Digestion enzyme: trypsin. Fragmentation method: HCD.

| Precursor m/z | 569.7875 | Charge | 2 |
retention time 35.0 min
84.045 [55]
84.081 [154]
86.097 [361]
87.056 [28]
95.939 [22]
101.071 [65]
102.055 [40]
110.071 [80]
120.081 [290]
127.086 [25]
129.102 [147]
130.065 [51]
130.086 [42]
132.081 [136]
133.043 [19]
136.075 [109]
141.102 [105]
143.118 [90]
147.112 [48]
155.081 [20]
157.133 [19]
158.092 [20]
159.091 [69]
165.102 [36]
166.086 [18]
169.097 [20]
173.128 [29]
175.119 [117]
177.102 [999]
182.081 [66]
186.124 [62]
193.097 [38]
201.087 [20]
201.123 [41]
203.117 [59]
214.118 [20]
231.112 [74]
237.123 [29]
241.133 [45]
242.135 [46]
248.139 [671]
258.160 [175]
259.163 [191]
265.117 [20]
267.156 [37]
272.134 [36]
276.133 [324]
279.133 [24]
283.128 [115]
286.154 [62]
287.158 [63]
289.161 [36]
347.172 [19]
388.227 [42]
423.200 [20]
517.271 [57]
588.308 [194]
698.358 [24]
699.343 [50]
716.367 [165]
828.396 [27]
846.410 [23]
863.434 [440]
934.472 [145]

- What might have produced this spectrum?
  1. [+57.0215]-FAFQAEVNR (85%)

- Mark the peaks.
  a1 at 177.10, a2 at 248.14, y7 at 863.43, b2 at 276.13, immonium F at 120.08, y5 at 588.31, y6 at 716.37, y8 at 934.47, y1 at 175.12, immonium Q at 101.07, internal-VN-CO at 186.12, y4 at 517.27, immonium E-H2O at 84.05, y6-NH3 at 699.34, y3 at 388.23, immonium E at 102.06, y2 at 289.16, y2-NH3 at 272.13, immonium N at 87.06, y6-H2O at 698.36, y7-NH3 at 846.41, y1-NH3 at 158.09, internal-AE at 201.09, b3 at 423.20, internal-VN at 214.12, internal-AFQ at 347.17

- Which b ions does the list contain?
  b2 and b3.